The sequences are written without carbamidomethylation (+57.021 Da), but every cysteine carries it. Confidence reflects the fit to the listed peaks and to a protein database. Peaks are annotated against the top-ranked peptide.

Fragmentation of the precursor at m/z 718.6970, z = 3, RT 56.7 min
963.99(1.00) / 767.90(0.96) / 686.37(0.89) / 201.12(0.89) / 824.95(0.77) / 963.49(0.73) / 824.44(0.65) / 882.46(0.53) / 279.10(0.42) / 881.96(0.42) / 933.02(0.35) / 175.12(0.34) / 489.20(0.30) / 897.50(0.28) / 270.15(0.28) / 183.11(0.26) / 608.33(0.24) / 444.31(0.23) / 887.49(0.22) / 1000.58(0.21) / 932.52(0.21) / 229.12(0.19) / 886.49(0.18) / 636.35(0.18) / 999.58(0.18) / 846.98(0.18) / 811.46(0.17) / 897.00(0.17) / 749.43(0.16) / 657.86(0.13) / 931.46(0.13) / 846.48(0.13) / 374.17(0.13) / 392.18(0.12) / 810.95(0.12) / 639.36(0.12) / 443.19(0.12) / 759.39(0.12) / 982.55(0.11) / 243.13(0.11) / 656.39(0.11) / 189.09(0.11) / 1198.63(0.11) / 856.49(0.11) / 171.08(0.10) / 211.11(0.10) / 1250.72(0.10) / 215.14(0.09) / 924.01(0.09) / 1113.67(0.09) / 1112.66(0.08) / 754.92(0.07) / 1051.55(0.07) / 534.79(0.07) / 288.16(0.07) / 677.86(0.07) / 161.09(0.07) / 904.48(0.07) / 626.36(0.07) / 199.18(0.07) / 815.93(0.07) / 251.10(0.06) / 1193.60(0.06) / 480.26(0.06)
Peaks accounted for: 175.12: y1+ | 444.31: y3+ | 656.39: y5+ | 534.79: y9++ | 608.33: y10++ | 657.86: y11++ | 686.37: y12++ | 767.90: y13++ | 824.44: y14++ | 881.96: y15++ | 963.49: y16++ | 229.12: b2+ | 392.18: b3+ | 639.36: y5-NH3+ | 904.48: y8-NH3+ | 1051.55: y9-NH3+ | 1198.63: y10-NH3+ | 677.86: y12-NH3++ | 759.39: y13-NH3++ | 815.93: y14-NH3++ | 211.11: b2-H2O+ | 374.17: b3-H2O+ | 489.20: b4-H2O+ | 201.12: a2+ | 251.10: int(YD-CO) | 279.10: int(YD) | 824.95: y14++ 13C | 882.46: y15++ 13C | 963.99: y16++ 13C
Match: EVYDLYGVFFAGHPDLRR
Reliability: secure
PTMs: none; Cleavages seen: 11 of 17; From protein: NADH:ubiquinone oxidoreductase 30kDa subunit domain-containing protein (FUG_LOCUS306178, A0A2H3H451); Taxon: Gibberella zeae; Residues whose order the peaks leave open: E1-V2, F10-H13, P14-D15, L16-R17
Probably mixed in: STVATALEQHLLHLGVAAYR, charge 3, m/z 717.39; its peaks: 189.09: b2+ | 288.16: b3+ | 480.26: y4+ | 636.35: y6+ | 749.43: y7+ | 886.49: y8+ | 999.58: y9+ | 1112.66: y10+

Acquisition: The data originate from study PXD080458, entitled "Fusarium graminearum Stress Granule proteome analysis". The sample under study is from Fusarium graminearum. Sample conditions: extract: stress granule-enriched fraction. Proteins were digested with trypsin. Which instrument? Q Exactive.